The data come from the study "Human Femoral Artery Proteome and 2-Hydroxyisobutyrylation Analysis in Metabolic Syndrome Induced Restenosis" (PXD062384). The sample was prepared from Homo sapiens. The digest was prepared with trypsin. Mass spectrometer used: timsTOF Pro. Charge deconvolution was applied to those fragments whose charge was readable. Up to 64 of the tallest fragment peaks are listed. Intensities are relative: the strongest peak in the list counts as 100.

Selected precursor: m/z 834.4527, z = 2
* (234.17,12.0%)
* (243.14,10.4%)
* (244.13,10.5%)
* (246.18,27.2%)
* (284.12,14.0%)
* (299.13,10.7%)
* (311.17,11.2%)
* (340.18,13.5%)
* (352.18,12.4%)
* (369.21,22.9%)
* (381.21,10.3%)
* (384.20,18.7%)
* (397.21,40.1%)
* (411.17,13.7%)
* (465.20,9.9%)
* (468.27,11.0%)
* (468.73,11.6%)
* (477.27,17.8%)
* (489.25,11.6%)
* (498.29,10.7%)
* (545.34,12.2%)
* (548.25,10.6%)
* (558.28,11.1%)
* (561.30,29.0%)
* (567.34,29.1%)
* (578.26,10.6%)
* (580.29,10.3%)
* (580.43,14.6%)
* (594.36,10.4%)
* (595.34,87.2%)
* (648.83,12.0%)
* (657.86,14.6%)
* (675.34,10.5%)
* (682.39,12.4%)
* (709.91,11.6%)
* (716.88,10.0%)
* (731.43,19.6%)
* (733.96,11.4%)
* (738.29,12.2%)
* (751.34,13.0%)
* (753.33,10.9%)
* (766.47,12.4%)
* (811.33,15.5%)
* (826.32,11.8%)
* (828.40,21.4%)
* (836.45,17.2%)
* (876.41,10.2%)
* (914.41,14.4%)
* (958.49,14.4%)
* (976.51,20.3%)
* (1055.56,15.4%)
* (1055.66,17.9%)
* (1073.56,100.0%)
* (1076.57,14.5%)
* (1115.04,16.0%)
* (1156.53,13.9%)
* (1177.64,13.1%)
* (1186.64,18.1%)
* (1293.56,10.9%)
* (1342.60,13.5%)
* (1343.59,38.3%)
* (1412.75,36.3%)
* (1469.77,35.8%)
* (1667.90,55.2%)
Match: VVGPELPMNWWIVK
Chance of being right: 99%
Next best: none found
Monoisotopic mass: 1666.8905 Da | Share of listed intensity explained: 38% | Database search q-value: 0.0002 | Source protein: KN motif and ankyrin repeat domain-containing protein 1 (KANK1, Q14678) | Protein positions: 559-572 | Observed mass: 1666.891 Da
Interpreted peaks: y2 = 246.18, internal GPEL = 397.21, y4 = 545.34, b6 = 595.34, y5 = 731.43, y7 = 976.51, y8 = 1073.56, y9 = 1186.64, y11 = 1412.75, y12 = 1469.77, precursor = 1667.90